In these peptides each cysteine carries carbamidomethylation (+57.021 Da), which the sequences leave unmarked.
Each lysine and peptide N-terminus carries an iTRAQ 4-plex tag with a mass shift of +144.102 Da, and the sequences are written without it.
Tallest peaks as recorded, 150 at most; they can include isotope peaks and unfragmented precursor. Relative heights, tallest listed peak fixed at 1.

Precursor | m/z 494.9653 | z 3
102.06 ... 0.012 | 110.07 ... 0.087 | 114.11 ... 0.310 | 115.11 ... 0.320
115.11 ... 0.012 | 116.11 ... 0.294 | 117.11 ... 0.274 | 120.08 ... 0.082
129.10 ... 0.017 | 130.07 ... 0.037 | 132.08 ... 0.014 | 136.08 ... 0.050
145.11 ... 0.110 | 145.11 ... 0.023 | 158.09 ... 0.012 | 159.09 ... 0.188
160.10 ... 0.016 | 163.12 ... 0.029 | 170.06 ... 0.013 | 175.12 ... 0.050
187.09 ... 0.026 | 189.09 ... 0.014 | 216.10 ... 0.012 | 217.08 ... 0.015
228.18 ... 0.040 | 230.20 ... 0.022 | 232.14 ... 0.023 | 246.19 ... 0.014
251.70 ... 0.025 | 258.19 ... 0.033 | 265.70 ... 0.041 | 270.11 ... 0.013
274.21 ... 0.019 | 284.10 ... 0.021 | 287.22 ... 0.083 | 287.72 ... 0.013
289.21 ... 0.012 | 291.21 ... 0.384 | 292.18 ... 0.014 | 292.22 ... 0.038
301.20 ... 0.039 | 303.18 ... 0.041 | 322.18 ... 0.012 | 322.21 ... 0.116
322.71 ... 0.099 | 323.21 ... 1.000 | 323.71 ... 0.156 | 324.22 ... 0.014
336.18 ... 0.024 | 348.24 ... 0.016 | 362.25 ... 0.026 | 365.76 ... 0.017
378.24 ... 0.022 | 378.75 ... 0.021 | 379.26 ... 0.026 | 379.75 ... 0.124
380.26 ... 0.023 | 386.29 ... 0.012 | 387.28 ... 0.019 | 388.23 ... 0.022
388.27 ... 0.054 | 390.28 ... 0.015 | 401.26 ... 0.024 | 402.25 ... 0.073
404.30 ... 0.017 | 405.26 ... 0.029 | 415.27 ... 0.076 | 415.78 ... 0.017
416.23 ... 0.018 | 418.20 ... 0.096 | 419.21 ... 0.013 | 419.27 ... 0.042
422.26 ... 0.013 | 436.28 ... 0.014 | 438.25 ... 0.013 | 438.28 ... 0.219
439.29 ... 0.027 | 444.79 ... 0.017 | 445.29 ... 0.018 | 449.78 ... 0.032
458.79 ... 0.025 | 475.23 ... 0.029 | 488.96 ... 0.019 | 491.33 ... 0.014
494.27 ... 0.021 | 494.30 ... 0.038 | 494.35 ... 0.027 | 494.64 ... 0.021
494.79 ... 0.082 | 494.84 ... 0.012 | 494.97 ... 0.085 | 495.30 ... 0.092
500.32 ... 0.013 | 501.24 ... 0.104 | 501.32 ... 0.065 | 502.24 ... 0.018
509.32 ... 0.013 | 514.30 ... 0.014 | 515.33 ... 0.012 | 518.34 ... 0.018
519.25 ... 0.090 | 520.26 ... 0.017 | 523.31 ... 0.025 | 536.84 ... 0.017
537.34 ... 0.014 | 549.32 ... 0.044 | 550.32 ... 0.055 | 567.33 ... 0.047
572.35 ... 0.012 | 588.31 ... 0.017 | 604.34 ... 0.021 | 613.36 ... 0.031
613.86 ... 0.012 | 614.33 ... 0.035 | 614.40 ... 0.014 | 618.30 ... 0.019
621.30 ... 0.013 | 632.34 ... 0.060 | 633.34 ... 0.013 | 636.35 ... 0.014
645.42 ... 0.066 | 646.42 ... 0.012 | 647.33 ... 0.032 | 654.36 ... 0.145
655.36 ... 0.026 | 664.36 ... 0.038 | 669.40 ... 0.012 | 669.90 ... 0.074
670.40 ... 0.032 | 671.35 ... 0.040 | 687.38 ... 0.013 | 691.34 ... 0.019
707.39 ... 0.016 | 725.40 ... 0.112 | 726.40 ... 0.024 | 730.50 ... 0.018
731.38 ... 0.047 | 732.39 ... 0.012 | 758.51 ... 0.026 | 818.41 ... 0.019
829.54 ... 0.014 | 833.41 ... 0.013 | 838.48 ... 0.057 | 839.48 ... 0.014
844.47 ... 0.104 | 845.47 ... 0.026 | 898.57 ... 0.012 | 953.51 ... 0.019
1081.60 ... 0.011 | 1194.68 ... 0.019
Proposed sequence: LKDIASEFK, probability 99%
Modified residues: only the fixed ones | Formula: C60[13C]9H115N14[15N]3O18 | Calculated mass: 1481.8819 Da | Intensity explained: 60% | Protein: Atlastin-3 (Atl3, Q91YH5) | Location: 282-290 | Taxon: Mus musculus | Precursor neutral mass: 1481.874 Da
Interpreted peaks: [(323.21, "b3 2+"), (291.21, "y1"), (115.11, "reporter"), (114.11, "reporter"), (116.11, "reporter"), (117.11, "reporter"), (438.28, "y2"), (323.71, "b3 2+ 13C"), (654.36, "y4"), (379.75, "b4 2+"), (725.40, "y5"), (145.11, "cleaved tag"), (495.30, "prec 3+ 13C"), (494.97, "prec 3+"), (120.08, "Imm-F"), (415.27, "b5 2+"), (645.42, "b3"), (501.32, "KDI internal"), (838.48, "y6"), (567.33, "y3"), (549.32, "y3-H2O"), (265.70, "b2 2+"), (292.22, "y1 13C"), (258.19, "b1"), (449.78, "b6-H2O 2+"), (613.36, "y8 2+"), (439.29, "y2 13C"), (758.51, "b4"), (655.36, "y4 13C"), (523.31, "b7 2+"), (458.79, "b6 2+"), (726.40, "y5 13C"), (380.26, "b4 2+ 13C"), (230.20, "a1"), (388.23, "KD internal"), (488.96, "prec-H2O 3+"), (953.51, "y7"), (415.78, "b5 2+ 13C"), (707.39, "y5-H2O"), (217.08, "SE internal"), (514.30, "b7-H2O 2+"), (189.09, "SE-CO internal"), (324.22, "b3 2+ 13C2"), (636.35, "y4-H2O"), (839.48, "y6 13C"), (829.54, "b5"), (898.57, "b6-H2O"), (102.06, "Imm-E"), (115.11, "reporter"), (646.42, "b3 13C"), (613.86, "y8 2+ 13C"), (572.35, "KDIA internal")]

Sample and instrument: The sample was prepared from Mus musculus. The sample: material: sperm; itraq mix: Cmtm4 knockout and wild type. Proteins were cut into peptides with trypsin. Instrument of acquisition: Q Exactive.